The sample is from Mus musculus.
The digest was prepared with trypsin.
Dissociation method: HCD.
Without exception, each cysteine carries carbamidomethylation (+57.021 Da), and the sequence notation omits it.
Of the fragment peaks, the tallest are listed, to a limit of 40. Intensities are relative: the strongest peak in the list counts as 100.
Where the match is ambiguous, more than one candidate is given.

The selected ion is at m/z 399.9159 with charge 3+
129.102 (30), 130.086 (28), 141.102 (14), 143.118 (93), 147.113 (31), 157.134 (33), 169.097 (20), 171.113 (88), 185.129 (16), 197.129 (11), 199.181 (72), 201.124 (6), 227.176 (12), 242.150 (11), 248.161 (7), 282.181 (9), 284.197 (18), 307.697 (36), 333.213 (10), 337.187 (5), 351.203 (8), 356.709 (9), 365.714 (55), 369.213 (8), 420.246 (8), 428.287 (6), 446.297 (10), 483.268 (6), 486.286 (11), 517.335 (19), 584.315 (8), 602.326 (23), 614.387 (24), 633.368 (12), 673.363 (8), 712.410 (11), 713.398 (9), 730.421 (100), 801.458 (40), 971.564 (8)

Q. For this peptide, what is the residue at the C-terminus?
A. It is lysine (K).

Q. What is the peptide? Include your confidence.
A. ILGLAPSRAATK (99%)

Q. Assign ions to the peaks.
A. 147.113 [y1 +K]; 248.161 [y2 +T]; 633.368 [y6]; 730.421 [y7 +P]; 365.714 [y7++]; 801.458 [y8 +A]; 971.564 [y10 +GL]; 486.286 [y10++]; 227.176 [b2 +IL]; 284.197 [b3 +G]; 129.102 [y1-H2O]; 130.086 [y1-NH3]; 712.410 [y7-H2O]; 713.398 [y7-NH3]; 356.709 [y7-H2O++]; 199.181 [a2]; 141.102 [internal AP-CO]; 143.118 [internal LG-CO]; 169.097 [internal AP]; 171.113 [internal LG]; 242.150 [internal GLA]; 369.213 [internal LAPS]; 483.268 [internal PSRAA]; 584.315 [internal PSRAAT]
Likely interfering peptide: LAPALSVK/2 at m/z 399.76, with 185.129 [b2]; 282.181 [b3]; 333.213 [y3]; 446.297 [y4]; 517.335 [y5]; 614.387 [y6]